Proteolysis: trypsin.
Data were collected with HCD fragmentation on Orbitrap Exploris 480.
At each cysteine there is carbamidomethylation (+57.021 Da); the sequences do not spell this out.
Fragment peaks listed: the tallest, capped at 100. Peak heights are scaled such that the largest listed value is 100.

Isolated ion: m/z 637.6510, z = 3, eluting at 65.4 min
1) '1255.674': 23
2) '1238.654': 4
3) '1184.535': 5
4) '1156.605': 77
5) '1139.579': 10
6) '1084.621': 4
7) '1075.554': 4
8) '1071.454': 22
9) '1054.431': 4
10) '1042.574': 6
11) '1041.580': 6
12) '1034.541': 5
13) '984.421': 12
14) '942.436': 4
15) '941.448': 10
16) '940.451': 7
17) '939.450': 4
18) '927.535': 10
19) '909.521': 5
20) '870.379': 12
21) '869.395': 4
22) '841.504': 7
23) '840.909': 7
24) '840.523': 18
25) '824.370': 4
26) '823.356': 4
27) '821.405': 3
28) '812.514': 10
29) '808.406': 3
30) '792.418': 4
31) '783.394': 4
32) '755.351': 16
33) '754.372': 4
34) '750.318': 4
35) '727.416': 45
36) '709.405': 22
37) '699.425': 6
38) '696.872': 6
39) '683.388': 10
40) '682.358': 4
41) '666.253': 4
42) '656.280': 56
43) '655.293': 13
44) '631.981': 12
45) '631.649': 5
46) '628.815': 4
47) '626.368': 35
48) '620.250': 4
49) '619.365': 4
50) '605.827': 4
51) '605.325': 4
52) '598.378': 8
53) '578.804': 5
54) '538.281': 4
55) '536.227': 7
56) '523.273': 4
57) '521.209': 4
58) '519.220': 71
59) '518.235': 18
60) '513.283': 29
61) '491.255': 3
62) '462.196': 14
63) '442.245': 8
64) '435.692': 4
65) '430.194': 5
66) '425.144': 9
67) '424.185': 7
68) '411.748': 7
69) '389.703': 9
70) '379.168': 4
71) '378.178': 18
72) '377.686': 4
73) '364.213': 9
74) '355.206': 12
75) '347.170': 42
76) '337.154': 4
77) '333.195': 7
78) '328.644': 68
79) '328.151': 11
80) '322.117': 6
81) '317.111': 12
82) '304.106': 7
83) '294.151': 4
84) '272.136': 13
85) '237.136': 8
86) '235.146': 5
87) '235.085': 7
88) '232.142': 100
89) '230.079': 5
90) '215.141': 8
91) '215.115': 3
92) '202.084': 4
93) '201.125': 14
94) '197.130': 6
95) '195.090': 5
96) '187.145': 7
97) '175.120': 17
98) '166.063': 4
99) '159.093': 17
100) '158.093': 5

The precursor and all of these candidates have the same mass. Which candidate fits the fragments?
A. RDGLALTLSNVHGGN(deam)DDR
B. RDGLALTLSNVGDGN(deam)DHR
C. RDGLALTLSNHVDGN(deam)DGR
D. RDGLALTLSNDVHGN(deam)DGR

The answer is RDGLALTLSNDVHGN(deam)DGR, option D. A count of matched b and y ions gives 15 for A, 15 for B, 20 for C and 27 for D.

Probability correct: 99%
What each peak is:
y2 232.142
b11 1156.605
y5 519.220
y6²⁺ 328.644
y6 656.280
b7 727.416
y3 347.170
b6 626.368
b5 513.283
b12 1255.674
b7-H2O 709.405
y10 1071.454
y7²⁺ 378.178
y1 175.120
y7 755.351
y4 462.196
internal LS 201.125
b2 272.136
y9 984.421
precursor-NH3³⁺ 631.981
b7-H2O²⁺ 355.206
y8 870.379
internal SND 317.111
b11-NH3 1139.579
b9 927.535
b7²⁺ 364.213
internal HGN(deam)D 425.144
internal VH 237.136
internal LT 215.141
b4 442.245
y10²⁺ 536.227
b8-H2O²⁺ 411.748
internal LT-CO 187.145
a7 699.425
internal LT-H2O 197.130
b10 1041.580
b13²⁺ 696.872
y1-NH3 158.093
precursor-H2O³⁺ 631.649
internal HG 195.090
b11²⁺ 578.804
y11 1184.535
internal LSND 430.194
b9-H2O 909.521
internal ND 230.079
internal SN 202.084
y8²⁺ 435.692
y10-NH3 1054.431
y15-NH3²⁺ 783.394
b12-NH3 1238.654
y2-NH3 215.115